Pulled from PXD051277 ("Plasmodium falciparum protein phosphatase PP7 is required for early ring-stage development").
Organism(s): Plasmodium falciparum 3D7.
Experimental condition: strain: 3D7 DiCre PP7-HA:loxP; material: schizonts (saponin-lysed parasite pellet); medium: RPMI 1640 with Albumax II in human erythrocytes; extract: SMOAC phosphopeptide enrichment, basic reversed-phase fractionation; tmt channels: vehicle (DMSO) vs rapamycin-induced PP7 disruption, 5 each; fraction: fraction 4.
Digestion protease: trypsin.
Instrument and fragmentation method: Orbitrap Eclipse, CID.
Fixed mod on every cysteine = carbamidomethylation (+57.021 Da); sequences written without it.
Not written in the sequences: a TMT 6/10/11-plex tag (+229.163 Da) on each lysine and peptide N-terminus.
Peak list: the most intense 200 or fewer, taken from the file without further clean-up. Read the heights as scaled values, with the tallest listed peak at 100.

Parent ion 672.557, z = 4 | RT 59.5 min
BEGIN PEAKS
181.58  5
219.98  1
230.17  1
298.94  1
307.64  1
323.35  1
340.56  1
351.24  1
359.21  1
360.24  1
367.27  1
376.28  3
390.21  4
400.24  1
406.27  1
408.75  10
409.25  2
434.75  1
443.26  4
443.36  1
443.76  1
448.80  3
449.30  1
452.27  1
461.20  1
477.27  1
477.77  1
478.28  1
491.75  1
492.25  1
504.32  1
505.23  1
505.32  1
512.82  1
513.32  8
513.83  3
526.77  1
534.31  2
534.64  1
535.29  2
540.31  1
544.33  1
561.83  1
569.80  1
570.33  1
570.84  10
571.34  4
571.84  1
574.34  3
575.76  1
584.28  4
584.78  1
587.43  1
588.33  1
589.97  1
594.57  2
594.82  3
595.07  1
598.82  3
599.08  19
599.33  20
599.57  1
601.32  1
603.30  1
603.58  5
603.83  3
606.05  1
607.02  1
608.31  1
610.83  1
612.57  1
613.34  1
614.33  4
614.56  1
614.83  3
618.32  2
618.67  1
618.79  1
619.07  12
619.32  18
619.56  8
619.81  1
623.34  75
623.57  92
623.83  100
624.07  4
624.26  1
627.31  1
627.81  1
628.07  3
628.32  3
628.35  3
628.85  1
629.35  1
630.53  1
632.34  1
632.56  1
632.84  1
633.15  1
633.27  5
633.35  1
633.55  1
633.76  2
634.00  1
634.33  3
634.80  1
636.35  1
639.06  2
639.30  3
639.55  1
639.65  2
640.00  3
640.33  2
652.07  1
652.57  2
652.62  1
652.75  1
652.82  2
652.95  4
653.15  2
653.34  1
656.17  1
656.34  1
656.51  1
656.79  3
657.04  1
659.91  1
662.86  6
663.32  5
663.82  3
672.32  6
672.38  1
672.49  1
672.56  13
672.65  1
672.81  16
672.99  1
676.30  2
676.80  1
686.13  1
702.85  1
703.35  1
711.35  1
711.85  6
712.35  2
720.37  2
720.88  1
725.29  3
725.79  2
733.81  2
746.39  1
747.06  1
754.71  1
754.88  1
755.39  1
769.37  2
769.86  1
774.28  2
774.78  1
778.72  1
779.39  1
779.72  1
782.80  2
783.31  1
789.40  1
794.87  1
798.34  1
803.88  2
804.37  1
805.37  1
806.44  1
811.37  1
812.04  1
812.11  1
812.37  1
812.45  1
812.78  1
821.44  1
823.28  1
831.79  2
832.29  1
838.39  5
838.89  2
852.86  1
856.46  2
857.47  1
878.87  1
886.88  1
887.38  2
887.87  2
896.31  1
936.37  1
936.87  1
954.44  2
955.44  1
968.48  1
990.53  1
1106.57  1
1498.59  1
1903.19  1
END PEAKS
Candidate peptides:
1) KNDS(+79.97)S(+79.97)DS(+79.97)DDEYKK 0.99
PTMs: phosphorylation on S4, phosphorylation on S5 and phosphorylation on S7 | Chemical formula: C93[13C]16H178N21[15N]4O46P3 | Matched intensity: 22% | Bonds covered: 12 of 12 | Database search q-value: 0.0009 | From protein: RING zinc finger protein, putative (PF3D7_0728600, Q8IBH2) | Organism: Plasmodium falciparum
Peak annotations:
y1	376.28
y2++	367.27
y3++	448.80
y4++	513.32
y5++	570.84
y6++	628.35
y7++	711.85
y8++	769.37
y9++	852.86
y10++	936.37
b1	587.43
b2++	351.24
b3++	408.75
b4++	492.25
b5++	575.76
b6++	633.27
b8++	774.28
b9++	831.79
b10++	896.31
y4-H2O++	504.32
y5-H2O++	561.83
y7-H3PO4++	662.86
y7-H2O++	702.85
y8-H3PO4++	720.37
y9-H3PO4++	803.88
y10-H3PO4++	887.38
b3-NH3++	400.24
b4-H3PO4++	443.26
b5-H3PO4++	526.77
b6-H3PO4++	584.28
b6-H2O++	624.26
b8-H3PO4++	725.29
b9-H3PO4++	782.80
b9-NH3++	823.28
precursor++++	672.56
intact tag	230.17
b3++ isotope	409.25
b4-H3PO4++ isotope	443.76
y3++ isotope	449.30
y4++ isotope	513.83
y5++ isotope	571.34
y5++ 2nd isotope	571.84
b6-H3PO4++ isotope	584.78
y6++ isotope	628.85
y6++ 2nd isotope	629.35
b6++ isotope	633.76
precursor++++ isotope	672.81
y7-H2O++ isotope	703.35
y7++ isotope	712.35
y8-H3PO4++ isotope	720.88
b8-H3PO4++ isotope	725.79
y8++ isotope	769.86
b9-H3PO4++ isotope	783.31
y9-H3PO4++ isotope	804.37
b9++ isotope	832.29
y10-H3PO4++ isotope	887.87
y10++ isotope	936.87